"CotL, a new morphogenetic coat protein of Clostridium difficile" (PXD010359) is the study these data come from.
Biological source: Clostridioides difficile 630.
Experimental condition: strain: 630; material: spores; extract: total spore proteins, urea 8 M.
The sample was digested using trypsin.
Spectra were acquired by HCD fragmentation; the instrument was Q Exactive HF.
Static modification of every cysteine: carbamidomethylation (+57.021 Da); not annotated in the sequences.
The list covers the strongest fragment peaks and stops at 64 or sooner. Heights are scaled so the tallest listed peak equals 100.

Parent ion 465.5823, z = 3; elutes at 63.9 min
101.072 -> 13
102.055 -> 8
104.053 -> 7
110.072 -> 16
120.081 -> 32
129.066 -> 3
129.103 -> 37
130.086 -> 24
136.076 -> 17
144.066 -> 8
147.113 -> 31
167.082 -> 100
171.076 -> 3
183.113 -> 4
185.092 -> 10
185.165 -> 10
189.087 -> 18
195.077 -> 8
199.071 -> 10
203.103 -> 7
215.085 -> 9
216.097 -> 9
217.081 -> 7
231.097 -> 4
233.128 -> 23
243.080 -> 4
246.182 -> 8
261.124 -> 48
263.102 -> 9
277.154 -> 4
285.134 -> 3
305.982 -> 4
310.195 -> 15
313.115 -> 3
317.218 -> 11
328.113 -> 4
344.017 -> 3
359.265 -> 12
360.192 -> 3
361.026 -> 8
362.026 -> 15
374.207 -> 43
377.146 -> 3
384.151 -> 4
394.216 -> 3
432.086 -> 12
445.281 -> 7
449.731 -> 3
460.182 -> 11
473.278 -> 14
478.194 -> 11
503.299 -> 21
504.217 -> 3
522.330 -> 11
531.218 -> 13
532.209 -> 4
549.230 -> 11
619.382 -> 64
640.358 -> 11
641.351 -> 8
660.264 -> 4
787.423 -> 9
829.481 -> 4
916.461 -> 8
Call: FDNTAQVPYLVK
Match probability: 99%
Modified residues: none
Elemental formula: C65H99N15O19
Mass error: +0.6 ppm
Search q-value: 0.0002
Taxon: Clostridioides difficile
Neutral mass: 1393.725 Da
Residues the ladder does not order: F1-D2, Q6-V7
Peaks accounted for:
101.072 -> 13 "immonium Q"
102.055 -> 8 "?"
104.053 -> 7 "?"
110.072 -> 16 "?"
120.081 -> 32 "immonium F"
129.066 -> 3 "?"
129.103 -> 37 "y_1-H2O"
130.086 -> 24 "y_1-NH3"
136.076 -> 17 "immonium Y"
144.066 -> 8 "?"
147.113 -> 31 "y_1"
167.082 -> 100 "?"
171.076 -> 3 "?"
183.113 -> 4 "?"
185.092 -> 10 "?"
185.165 -> 10 "?"
189.087 -> 18 "?"
195.077 -> 8 "?"
199.071 -> 10 "?"
203.103 -> 7 "?"
215.085 -> 9 "?"
216.097 -> 9 "?"
217.081 -> 7 "?"
231.097 -> 4 "?"
233.128 -> 23 "?"
243.080 -> 4 "?"
246.182 -> 8 "y_2"
261.124 -> 48 "?"
263.102 -> 9 "b_2"
277.154 -> 4 "?"
285.134 -> 3 "?"
305.982 -> 4 "?"
310.195 -> 15 "y_5^2"
313.115 -> 3 "?"
317.218 -> 11 "?"
328.113 -> 4 "?"
344.017 -> 3 "?"
359.265 -> 12 "y_3"
360.192 -> 3 "int VPY"
361.026 -> 8 "?"
362.026 -> 15 "?"
374.207 -> 43 "int PYL"
377.146 -> 3 "b_3"
384.151 -> 4 "?"
394.216 -> 3 "?"
432.086 -> 12 "?"
445.281 -> 7 "?"
449.731 -> 3 "?"
460.182 -> 11 "b_4-H2O"
473.278 -> 14 "int VPYL"
478.194 -> 11 "b_4"
503.299 -> 21 "?"
504.217 -> 3 "?"
522.330 -> 11 "y_4"
531.218 -> 13 "b_5-H2O"
532.209 -> 4 "b_5-NH3"
549.230 -> 11 "b_5"
619.382 -> 64 "y_5"
640.358 -> 11 "?"
641.351 -> 8 "?"
660.264 -> 4 "b_6-NH3"
787.423 -> 9 "?"
829.481 -> 4 "y_7-NH3"
916.461 -> 8 "?"
Probable co-eluting peptide: EMDTEFHWGLK, 3+, precursor 464.88. Ions: y_3 317.218, y_4 503.299, y_5 640.358, y_6 787.423